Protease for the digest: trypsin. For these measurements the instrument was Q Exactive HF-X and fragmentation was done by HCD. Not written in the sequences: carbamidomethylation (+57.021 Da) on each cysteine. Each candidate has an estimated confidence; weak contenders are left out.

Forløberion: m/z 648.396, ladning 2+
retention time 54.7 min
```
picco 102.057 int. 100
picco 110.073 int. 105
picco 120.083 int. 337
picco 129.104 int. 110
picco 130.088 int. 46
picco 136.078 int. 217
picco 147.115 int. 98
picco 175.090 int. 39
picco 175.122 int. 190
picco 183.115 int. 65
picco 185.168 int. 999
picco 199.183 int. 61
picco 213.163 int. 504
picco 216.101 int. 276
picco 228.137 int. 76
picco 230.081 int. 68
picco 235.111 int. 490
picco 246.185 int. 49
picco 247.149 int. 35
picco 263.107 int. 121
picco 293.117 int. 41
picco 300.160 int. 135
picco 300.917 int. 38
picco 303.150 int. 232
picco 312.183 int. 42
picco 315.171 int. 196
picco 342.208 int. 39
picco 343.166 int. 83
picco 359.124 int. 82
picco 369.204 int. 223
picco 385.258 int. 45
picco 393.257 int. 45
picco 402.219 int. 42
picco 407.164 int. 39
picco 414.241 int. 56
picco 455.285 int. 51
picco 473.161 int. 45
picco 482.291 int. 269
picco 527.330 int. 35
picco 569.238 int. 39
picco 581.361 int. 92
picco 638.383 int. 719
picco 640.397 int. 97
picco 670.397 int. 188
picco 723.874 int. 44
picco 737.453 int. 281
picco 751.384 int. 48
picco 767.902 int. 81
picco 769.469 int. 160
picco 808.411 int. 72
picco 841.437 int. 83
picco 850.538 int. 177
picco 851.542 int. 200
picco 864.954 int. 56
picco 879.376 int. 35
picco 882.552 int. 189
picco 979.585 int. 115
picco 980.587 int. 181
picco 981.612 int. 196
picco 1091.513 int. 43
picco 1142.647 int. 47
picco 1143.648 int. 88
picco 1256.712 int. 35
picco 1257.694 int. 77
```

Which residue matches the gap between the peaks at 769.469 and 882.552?
The spacing of 113.083 matches leucine or isoleucine (L/I), whose residue mass is 113.084.

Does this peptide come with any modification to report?
Modifications to report: none.

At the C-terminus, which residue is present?
The residue is arginine (R).

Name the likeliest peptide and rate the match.
TNVVLVGVELPR, 99%

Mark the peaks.
102.06 is E immonium | 175.12 is y1 | 216.10 is b2 | 315.17 is b3 | 385.26 is y3 | 414.24 is b4 | 527.33 is b5 | 670.40 is y6 | 769.47 is y7 | 882.55 is y8

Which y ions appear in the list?
y1, y3, y6, y7 and y8.

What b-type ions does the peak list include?
b2, b3, b4 and b5.

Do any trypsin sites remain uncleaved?
Missed cleavages: none.

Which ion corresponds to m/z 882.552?
The peak at m/z 882.552 is y8: the last 8 residues (LVGVELPR), charge 1+.